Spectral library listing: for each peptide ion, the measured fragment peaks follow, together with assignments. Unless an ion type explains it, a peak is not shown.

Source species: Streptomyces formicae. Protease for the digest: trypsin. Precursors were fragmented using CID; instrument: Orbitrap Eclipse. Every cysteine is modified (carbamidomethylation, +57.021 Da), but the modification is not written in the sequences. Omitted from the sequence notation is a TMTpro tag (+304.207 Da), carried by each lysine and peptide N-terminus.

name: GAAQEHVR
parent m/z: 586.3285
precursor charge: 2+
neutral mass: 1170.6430
| mz | height | ion |
| ----- | ----- | ----- |
| 274.18 | 60 | y2 |
| 411.24 | 936 | y3 |
| 433.27 | 120 | b2 |
| 449.73 | 595 | b6²⁺ |
| 499.28 | 375 | b7²⁺ |
| 540.26 | 89 | y4 |
| 632.36 | 123 | b4 |
| 668.34 | 72 | y5 |
| 739.37 | 170 | y6 |
| 761.43 | 999 | b5 |
| 898.47 | 280 | b6 |
| 997.54 | 674 | b7 |
END
Chance of being right: 99%

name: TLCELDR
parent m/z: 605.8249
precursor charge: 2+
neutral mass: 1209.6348
| mz | height | ion |
| ----- | ----- | ----- |
| 403.23 | 206 | y3 |
| 406.26 | 80 | b1 |
| 679.37 | 71 | b3 |
| 692.30 | 37 | y5 |
| 805.37 | 62 | y6 |
| 921.49 | 137 | b5 |
| 1036.52 | 999 | b6 |
END
Chance of being right: 99%